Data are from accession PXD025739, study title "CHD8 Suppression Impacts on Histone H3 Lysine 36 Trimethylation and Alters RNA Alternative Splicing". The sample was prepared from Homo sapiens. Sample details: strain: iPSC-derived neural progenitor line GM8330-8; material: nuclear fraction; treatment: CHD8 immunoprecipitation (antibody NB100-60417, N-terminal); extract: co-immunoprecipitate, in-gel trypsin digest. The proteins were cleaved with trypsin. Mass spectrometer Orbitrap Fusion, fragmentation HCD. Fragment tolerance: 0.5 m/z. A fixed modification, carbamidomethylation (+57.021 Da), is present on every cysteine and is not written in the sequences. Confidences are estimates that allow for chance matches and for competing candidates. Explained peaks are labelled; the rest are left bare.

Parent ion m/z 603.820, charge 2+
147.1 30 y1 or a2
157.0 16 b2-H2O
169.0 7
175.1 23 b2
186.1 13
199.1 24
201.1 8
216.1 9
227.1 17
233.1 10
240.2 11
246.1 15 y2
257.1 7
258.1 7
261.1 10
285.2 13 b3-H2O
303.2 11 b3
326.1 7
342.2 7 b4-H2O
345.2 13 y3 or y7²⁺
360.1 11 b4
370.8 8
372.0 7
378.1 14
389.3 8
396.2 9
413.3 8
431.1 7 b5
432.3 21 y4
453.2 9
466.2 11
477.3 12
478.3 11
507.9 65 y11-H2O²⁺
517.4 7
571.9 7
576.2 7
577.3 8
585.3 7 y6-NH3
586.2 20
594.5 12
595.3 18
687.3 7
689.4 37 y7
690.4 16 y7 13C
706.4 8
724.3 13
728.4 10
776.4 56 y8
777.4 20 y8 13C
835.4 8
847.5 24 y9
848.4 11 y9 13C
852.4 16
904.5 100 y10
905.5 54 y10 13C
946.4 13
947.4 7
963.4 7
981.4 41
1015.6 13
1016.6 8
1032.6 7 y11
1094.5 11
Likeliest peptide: SSQGASSGLSVVK
Match probability: 99%
Calculated mass: 1205.6252 Da
Intensity explained: 55%
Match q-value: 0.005
Protein's organism: Homo sapiens
Measured neutral mass: 1205.625 Da
Cleavage: one end was not made by the enzyme